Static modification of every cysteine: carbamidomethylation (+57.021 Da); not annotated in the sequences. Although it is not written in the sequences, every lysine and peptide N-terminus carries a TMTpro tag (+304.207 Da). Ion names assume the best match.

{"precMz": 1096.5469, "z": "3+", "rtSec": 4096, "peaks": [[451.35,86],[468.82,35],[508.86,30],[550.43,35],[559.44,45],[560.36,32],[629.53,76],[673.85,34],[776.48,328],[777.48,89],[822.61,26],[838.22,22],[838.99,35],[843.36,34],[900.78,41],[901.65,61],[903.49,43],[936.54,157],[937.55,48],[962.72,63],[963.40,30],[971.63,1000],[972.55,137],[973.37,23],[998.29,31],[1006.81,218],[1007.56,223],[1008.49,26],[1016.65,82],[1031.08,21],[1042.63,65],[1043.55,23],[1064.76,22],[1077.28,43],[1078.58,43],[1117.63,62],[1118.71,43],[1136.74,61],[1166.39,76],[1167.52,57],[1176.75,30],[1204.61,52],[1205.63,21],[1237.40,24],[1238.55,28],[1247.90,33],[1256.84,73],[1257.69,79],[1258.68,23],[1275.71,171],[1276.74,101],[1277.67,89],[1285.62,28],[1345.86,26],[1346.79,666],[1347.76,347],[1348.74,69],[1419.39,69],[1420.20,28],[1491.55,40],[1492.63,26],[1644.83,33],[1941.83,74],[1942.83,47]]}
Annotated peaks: y1 +K at 451.35, y2 +V at 550.43, y4 +PE at 776.48, y5 +C at 936.54, y5(2+) at 468.82, y8 +GEY at 1285.62, y14 at 1941.83, y14(2+) at 971.63, y15(2+) +A at 1006.81, y16(2+) +A at 1042.63, y18(2+) +TS at 1136.74, b5 at 903.49, b6 +I at 1016.65, b7 +T at 1117.63, b8 +S at 1204.61, b9 +A at 1275.71, b10 +A at 1346.79, b13 +PSN at 1644.83, b20(2+) at 1256.84, b23(2+) +PEV at 1419.39, b9-18 at 1257.69, y4+i at 777.48, y5+i at 937.55, b7+i at 1118.71, b8+i at 1205.63, b9+i at 1276.74, b10+i at 1347.76, y14+i at 1942.83
Proposed peptide: IIEENITSAAPSNDQDGEYCPEVK [0.99]
Chemical formula: C128[13C]14H225N31[15N]4O51S; Calculated monoisotopic mass: 3286.6160 Da; Mass error: +0.9 ppm; Bonds covered: 12 of 23; Source protein: SRSF protein kinase 2 (SRPK2, P78362); Organism: Homo sapiens; Observed mass: 3286.619 Da; Residues whose order the peaks leave open: I1-N5, P11-N13, D14-D16, G17-Y19, P21-E22

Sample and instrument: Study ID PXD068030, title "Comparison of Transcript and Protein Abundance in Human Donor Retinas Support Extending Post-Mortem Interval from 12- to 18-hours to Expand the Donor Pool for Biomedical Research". The sample was sourced from Homo sapiens. Recorded for this sample: material: retina (macular punch inferior to fovea); mixed in multiplex: post-mortem interval 12 h and 18 h, 7 donors; fraction: high pH fraction 20% acetonitrile. The protease used was trypsin. The measurements used Orbitrap Eclipse as the mass spectrometer and CID for fragmentation. MS2 resolution: low (0.5 m/z tolerance).